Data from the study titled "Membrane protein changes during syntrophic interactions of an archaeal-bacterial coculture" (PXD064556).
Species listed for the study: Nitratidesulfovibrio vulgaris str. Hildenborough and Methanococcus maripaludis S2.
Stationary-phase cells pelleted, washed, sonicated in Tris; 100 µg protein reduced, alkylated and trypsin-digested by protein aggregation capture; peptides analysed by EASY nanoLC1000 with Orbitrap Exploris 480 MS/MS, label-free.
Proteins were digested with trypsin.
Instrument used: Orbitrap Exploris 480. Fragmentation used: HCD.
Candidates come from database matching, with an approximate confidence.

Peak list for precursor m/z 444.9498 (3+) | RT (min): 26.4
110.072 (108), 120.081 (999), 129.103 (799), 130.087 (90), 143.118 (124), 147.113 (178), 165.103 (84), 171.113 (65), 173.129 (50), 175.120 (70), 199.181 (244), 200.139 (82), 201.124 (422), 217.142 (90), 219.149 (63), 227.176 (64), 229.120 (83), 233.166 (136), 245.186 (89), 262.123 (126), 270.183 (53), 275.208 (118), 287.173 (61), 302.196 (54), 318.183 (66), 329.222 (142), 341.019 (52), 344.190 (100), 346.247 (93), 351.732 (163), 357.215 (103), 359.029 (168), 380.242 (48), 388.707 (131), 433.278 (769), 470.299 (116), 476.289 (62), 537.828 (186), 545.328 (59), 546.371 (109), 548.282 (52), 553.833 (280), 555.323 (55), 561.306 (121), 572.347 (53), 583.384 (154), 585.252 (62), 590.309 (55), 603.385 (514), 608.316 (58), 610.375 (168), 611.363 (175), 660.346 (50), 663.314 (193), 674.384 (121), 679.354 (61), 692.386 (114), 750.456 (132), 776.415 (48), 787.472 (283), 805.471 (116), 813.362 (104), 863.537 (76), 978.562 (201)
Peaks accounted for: 120.081 = imm F, 129.103 = y1-H2O, 130.087 = y1-NH3, 143.118 = int GI-CO, 147.113 = y1, 171.113 = int GI, 173.129 = int IS-CO, 199.181 = a2, 200.139 = int AK, 201.124 = int IS, 217.142 = y4++, 227.176 = b2, 229.120 = int DL, 275.208 = y2, 287.173 = int SAK, 302.196 = y6++, 318.183 = int LFG, 329.222 = y3-NH3, 346.247 = y3, 357.215 = b6-NH3++, 433.278 = y4, 470.299 = b4, 553.833 = y10++, 583.384 = b5, 603.385 = y6, 610.375 = y11++, 750.456 = y7, 787.472 = b7, 863.537 = y8, 978.562 = y9
Rank 1: LLKDLFGISAKK 0.99
PTMs: none
Elemental formula: C63H109N15O16
Calculated mass: 1331.8177 Da
Explained intensity: 67%
Bond coverage: 11 of 11
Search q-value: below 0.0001
Source protein: Periplasmic [NiFe] hydrogenase large subunit (hysA, Q72AS3)
Location: 348-359
Taxon: Nitratidesulfovibrio vulgaris